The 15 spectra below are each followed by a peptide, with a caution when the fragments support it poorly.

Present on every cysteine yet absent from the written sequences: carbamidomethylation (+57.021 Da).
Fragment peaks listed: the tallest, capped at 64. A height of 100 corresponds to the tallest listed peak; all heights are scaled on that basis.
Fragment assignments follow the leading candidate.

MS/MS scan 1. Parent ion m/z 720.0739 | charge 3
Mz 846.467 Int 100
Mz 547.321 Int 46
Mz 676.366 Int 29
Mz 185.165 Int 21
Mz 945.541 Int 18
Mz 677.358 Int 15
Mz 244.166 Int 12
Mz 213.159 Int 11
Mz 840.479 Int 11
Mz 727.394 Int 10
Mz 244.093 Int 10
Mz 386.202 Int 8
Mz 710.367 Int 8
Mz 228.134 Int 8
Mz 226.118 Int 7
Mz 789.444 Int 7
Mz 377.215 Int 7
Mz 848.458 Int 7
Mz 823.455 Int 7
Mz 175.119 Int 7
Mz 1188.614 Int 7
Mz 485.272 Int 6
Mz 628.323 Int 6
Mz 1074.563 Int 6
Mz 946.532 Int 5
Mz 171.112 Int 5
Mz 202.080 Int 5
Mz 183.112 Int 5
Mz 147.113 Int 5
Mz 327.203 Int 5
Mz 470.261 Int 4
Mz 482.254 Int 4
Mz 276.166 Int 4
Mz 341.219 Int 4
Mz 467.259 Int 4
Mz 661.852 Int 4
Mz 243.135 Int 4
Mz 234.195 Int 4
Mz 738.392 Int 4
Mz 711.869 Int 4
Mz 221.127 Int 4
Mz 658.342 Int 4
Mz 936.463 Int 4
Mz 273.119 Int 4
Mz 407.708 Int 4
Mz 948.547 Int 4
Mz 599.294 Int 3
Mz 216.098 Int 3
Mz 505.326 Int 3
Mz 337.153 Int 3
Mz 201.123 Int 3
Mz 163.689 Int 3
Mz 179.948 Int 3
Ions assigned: y1 +K (147.113), y5 (676.366), y6 +L (789.444), b2 +QV (228.134), b3 +L (341.219)
Best hit: QVLILGLRRCCLWTELK
Confidence: high
Lower-ranked matches: none close
Monoisotopic mass: 2157.1915 Da | Cleavages seen: 5 of 16 | Species: Homo sapiens

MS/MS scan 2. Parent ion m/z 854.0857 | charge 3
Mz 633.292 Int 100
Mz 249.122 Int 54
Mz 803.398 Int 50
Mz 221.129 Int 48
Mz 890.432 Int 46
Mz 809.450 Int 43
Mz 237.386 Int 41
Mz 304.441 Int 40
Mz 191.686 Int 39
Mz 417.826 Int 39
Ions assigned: y13²⁺ (803.398), b10²⁺ (633.292)
Best hit: LVM[+15.9949]ETIHDYFIDNPEISSRHK
Confidence: low
Lower-ranked matches: none close

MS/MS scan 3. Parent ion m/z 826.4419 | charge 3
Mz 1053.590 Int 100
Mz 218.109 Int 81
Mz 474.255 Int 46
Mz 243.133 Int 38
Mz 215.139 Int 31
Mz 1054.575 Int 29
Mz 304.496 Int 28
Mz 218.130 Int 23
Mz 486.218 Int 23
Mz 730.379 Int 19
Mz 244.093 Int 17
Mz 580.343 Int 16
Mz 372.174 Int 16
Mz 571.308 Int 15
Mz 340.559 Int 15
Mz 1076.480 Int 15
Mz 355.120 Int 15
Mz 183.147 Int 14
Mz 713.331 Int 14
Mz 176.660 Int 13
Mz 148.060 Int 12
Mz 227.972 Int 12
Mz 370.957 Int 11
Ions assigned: y18²⁺ (1053.590), b2 +EL (243.133), b3 +E (372.174), a2 (215.139)
Best hit: ELELQIGMKTEMEIAMKLLEK
Confidence: low
Lower-ranked matches: none close

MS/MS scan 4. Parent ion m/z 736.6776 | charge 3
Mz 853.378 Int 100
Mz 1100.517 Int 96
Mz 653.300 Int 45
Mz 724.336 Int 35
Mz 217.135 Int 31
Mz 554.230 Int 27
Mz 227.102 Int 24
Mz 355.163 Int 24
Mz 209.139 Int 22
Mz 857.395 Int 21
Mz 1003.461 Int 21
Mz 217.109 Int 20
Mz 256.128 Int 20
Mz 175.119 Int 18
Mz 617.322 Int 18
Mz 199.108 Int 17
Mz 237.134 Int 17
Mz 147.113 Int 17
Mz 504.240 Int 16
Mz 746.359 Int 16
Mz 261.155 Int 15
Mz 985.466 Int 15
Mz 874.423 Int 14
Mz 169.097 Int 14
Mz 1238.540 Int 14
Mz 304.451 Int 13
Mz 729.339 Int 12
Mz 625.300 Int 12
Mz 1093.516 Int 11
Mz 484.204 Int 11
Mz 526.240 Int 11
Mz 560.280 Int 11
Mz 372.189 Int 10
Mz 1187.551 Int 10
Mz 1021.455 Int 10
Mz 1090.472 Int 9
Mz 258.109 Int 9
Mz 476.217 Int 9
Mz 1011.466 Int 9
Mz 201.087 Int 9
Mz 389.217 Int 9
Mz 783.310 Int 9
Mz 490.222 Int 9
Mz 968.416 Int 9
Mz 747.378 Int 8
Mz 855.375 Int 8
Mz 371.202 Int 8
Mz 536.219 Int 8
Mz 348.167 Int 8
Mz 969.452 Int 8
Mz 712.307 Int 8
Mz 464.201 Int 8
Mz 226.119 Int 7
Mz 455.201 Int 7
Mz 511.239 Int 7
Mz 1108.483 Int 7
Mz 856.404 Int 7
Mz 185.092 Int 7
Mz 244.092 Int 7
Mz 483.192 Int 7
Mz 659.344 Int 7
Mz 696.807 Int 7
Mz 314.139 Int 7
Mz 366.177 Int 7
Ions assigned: y1 +K (147.113), y2 +N (261.155), y3 +Q (389.217), y4 +D (504.240), y5 +L (617.322), y6 +E (746.359), y7 +Q (874.423), y8 +E (1003.461), y9 +P (1100.517), y10 +S (1187.551), b6 (483.192), b7 +A (554.230), b8 +V (653.300), b9 +A (724.336), b10 +E (853.378), b12 +PA (1021.455), b12²⁺ (511.239), y3-H2O (371.202), y3-NH3 (372.189), y6-NH3 (729.339), y7-H2O (856.404), y7-NH3 (857.395), y8-H2O (985.466), b7-H2O (536.219), a6 (455.201), a8 (625.300), int(PA) (169.097), int(SP) (185.092), int(EP-CO) (199.108), int(AE) (201.087), int(EP) (227.102), int(DQ) (244.092), int(PAS) (256.128), int(EQ) (258.109), int(PEQE) (484.204), int(PEQELD) (712.307)
Best hit: SGGSGHAVAEPASPEQELDQNK
Confidence: very high
Lower-ranked matches: none close
Monoisotopic mass: 2207.0091 Da | Cleavages seen: 15 of 21 | Species: Homo sapiens

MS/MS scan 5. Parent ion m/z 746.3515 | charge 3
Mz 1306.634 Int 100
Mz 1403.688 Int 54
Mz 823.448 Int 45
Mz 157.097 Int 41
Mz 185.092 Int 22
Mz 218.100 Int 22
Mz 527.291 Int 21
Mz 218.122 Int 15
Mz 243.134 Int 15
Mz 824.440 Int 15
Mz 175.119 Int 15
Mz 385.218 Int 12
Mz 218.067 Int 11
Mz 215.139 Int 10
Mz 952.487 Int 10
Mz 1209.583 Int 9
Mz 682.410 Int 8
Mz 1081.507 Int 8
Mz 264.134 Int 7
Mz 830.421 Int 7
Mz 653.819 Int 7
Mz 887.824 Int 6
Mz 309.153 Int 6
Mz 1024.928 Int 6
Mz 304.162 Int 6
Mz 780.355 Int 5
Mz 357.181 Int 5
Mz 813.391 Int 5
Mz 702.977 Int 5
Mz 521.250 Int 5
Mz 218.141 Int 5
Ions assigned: y1 +R (175.119), b7 (780.355), b12 (1209.583), b13 +P (1306.634)
Best hit: AFAETYPAASSLPNGDCGRPR
Confidence: low
Lower-ranked matches: none close

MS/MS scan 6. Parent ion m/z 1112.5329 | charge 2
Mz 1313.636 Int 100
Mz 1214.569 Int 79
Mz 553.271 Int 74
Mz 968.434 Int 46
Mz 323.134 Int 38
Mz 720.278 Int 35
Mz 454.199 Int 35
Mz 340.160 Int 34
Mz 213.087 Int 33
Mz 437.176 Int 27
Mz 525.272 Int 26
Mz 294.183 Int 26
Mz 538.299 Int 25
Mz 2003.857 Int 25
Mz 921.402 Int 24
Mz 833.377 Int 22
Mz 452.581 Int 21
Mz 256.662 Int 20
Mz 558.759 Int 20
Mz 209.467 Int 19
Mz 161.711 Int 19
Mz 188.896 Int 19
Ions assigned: y2 +FK (294.183), y4 +MI (538.299), y8 (968.434), y10 +FV (1214.569), y11 +V (1313.636), b2-H2O (213.087), int(QPGG) (340.160), int(PGGQN) (454.199), int(PGGQNV) (553.271)
Best hit: ETQPGGQNVVFVDEGEMIFK
Confidence: high
Lower-ranked matches: none close
Monoisotopic mass: 2223.0518 Da | Cleavages seen: 5 of 19 | Species: Homo sapiens

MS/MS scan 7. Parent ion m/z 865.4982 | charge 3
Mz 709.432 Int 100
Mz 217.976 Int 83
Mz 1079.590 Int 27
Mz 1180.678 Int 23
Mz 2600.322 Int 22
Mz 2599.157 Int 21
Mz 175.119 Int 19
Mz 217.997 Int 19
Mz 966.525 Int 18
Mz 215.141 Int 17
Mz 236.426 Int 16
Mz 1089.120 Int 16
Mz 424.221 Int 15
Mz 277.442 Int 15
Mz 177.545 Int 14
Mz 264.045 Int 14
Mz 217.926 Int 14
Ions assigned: y1 +R (175.119), y9 (1079.590), y16²⁺ (966.525), b19²⁺ (1089.120)
Best hit: LLLPLLLRYSGEFVQSAYLSRR
Confidence: low
Lower-ranked matches: none close

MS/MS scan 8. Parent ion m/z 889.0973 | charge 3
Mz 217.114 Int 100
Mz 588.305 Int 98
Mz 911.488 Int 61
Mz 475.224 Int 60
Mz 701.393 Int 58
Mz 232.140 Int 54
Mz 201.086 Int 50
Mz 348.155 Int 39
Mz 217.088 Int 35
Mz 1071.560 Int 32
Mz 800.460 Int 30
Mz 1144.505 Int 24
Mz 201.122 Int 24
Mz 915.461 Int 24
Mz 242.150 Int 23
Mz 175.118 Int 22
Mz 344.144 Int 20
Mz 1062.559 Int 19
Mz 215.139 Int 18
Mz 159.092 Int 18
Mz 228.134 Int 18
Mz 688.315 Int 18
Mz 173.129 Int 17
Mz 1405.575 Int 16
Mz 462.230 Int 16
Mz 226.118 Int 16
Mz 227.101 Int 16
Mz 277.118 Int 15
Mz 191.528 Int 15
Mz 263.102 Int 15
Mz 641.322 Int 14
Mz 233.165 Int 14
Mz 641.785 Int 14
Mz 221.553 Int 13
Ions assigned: y1 +R (175.118), y2 +G (232.140), y5 +GAD (475.224), y6 +I (588.305), y7 +I (701.393), y8 +V (800.460), y10 +FD (1062.559), b2 +AE (201.086), b3 +F (348.155), b6-H2O (641.322), int(SL-CO) (173.129), int(SL) (201.122), int(IGA) (242.150), int(FD) (263.102), int(EF) (277.118)
Best hit: AEFLPTDHSLSEFEFDVIIGADGR
Confidence: high
Lower-ranked matches: none close
Monoisotopic mass: 2664.2708 Da | Cleavages seen: 9 of 23 | Species: Homo sapiens

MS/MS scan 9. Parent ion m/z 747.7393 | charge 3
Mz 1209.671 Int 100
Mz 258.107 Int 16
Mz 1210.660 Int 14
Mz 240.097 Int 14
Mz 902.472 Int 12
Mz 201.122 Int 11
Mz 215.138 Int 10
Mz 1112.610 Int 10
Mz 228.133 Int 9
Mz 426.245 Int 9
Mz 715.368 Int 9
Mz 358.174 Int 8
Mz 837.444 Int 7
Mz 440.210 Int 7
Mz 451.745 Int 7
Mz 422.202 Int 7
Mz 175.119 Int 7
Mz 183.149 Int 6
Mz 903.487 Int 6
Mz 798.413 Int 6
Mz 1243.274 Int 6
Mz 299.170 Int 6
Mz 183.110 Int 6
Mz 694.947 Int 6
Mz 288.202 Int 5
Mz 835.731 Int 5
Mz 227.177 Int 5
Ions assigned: y1 +R (175.119), y4 +GPP (426.245), y8²⁺ (451.745), y10 +PL (1112.610), y11 +P (1209.671), b2 +EQ (258.107), b2-H2O (240.097), b4-H2O (440.210), int(IS-H2O) (183.110), int(IS) (201.122), int(IGG) (228.133), int(GGLA) (299.170), int(YPP) (358.174)
Best hit: EQISIGGLAYPPLPLHEGPPR
Confidence: high
Lower-ranked matches: none close
Monoisotopic mass: 2240.1954 Da | Cleavages seen: 6 of 20 | Species: Homo sapiens

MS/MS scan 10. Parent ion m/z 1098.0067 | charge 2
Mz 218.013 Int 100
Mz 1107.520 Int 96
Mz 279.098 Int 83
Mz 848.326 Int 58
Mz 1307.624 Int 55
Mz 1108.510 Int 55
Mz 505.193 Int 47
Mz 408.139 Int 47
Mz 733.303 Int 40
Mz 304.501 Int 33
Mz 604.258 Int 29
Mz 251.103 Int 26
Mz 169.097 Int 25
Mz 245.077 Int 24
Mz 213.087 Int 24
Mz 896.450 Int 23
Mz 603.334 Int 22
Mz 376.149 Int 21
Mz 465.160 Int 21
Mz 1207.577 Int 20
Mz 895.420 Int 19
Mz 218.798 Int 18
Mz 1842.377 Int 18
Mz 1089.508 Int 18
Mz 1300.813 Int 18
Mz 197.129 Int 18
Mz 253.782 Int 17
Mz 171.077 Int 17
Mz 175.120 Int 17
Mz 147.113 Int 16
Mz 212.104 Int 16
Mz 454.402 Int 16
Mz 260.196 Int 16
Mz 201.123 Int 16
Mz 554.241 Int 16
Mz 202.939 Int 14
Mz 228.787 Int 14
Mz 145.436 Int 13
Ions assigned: y1 +K (147.113), y2 +L (260.196), y5 +VED (603.334), y9 (1107.520), y11 +TV (1307.624), b2 +YD (279.098), b3 +E (408.139), a2 (251.103), int(PDY) (376.149), int(DEYG) (465.160), int(PDYE) (505.193), int(PDYEV) (604.258), int(PDYEVE) (733.303)
Best hit: YDEYGFLTVPDYEVEDLK
Confidence: high
Lower-ranked matches: none close
Monoisotopic mass: 2193.9994 Da | Cleavages seen: 7 of 17 | Species: Homo sapiens

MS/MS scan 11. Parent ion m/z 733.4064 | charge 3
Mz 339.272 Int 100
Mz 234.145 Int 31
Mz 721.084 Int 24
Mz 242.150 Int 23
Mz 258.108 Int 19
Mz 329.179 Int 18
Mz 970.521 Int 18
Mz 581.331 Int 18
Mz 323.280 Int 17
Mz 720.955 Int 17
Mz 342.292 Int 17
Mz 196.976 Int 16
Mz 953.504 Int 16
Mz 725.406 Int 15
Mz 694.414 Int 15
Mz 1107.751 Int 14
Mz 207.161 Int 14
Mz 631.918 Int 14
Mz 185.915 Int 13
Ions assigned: y2 +SK (234.145), b2 +QL (242.150), y17-NH3²⁺ (970.521)
Best hit: QLTEELAAMKQILVKMHSK
Confidence: low
Lower-ranked matches: none close

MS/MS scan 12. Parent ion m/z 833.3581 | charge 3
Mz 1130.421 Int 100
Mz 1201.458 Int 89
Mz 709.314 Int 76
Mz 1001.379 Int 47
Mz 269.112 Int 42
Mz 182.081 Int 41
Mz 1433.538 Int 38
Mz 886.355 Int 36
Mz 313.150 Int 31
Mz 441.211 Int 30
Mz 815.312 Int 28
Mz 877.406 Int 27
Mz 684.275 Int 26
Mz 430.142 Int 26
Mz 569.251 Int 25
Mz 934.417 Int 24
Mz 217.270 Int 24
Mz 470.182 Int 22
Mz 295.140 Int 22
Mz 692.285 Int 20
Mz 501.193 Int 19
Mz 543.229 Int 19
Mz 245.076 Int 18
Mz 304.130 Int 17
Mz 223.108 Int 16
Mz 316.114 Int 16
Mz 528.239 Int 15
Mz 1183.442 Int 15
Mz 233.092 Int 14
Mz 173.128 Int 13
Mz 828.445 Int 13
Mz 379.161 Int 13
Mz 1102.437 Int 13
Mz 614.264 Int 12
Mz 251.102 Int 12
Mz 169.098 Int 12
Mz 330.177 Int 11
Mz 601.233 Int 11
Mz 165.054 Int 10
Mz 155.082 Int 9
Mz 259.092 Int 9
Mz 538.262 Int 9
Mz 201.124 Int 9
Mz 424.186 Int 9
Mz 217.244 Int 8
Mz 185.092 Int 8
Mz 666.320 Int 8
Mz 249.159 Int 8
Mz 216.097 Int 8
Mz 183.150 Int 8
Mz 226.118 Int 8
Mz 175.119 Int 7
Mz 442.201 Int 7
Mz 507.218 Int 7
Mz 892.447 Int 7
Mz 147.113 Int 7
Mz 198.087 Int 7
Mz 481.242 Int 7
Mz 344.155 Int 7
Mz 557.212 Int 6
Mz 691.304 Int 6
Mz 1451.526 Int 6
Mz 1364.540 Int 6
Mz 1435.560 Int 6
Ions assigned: y1 +R (175.119), y7²⁺ (470.182), y9 +FD (1201.458), y9²⁺ (601.233), y11 +YA (1435.560), y9-H2O (1183.442)
Best hit: INSMAAM[+15.9949]QSLYAFDEEETEM[+15.9949]R
Confidence: very low
Lower-ranked matches: INSM[+15.9949]AAMQSLYAFDEEETEM[+15.9949]R [very low]
The fragments leave the site open.

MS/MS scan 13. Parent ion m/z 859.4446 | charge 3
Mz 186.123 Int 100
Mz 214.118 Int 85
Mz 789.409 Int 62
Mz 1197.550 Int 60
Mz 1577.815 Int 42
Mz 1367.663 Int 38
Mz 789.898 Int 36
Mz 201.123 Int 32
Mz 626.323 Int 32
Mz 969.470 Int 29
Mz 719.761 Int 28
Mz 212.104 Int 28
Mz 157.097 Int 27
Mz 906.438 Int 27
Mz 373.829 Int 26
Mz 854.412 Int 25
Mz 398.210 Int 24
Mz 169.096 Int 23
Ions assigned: y4 (398.210), y6 +VE (626.323), y9 +DID (969.470), y13 (1367.663), y15 +PL (1577.815), y15²⁺ (789.409), b2 +NV (214.118), a2 (186.123), int(VG) (157.097), int(LS) (201.123)
Best hit: NVGESVAAALSPLGIEVDIDVEHGGK
Confidence: low
Lower-ranked matches: none close

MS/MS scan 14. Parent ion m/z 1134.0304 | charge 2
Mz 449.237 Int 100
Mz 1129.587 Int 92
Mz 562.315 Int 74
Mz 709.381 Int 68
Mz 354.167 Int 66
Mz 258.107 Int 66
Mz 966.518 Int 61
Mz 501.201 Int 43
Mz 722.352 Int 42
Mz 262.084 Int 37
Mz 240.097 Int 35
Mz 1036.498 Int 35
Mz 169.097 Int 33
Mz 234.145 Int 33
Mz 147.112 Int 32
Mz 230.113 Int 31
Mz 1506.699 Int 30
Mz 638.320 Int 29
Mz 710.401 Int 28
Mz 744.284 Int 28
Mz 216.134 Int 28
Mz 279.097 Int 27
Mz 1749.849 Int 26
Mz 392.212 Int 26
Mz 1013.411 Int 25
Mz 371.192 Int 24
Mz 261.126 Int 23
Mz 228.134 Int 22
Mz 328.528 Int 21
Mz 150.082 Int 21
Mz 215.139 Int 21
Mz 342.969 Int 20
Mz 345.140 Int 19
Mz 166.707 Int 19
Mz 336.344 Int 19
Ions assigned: y1 +K (147.112), y2 +S (234.145), y4 +SA (392.212), y5 +G (449.237), y6 +L (562.315), y7 +F (709.381), y10 +GSL (966.518), y11 +Y (1129.587), y16 (1749.849), b2 +QE (258.107), b3 +I (371.192), y2-H2O (216.134), b2-H2O (240.097), b3-NH3 (354.167), b4-NH3 (501.201), b6-NH3 (744.284), a2 (230.113), int(IM[+15.9949]) (261.126), int(M[+15.9949]N) (262.084), int(NET) (345.140)
Best hit: QEIM[+15.9949]NETFEYGSLFLGSASK
Confidence: very high
Lower-ranked matches: none close
Monoisotopic mass: 2266.0464 Da | Cleavages seen: 11 of 19 | Species: Homo sapiens

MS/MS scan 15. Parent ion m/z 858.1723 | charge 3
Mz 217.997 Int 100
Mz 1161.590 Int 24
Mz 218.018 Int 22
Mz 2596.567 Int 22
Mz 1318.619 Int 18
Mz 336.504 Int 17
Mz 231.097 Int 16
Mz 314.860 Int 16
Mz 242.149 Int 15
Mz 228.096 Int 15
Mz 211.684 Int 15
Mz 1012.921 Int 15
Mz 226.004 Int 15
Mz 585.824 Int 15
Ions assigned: b2 +LQ (242.149)
Best hit: LQQLLITLPTEASTWVKLRHPK
Confidence: low
Lower-ranked matches: none close

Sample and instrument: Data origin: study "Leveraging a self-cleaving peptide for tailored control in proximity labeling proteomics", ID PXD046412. Species of origin: Homo sapiens. Enzymatic digestion was performed using trypsin. The mass spectrometer was Q Exactive HF. Charge deconvolution was applied to those fragments whose charge was readable.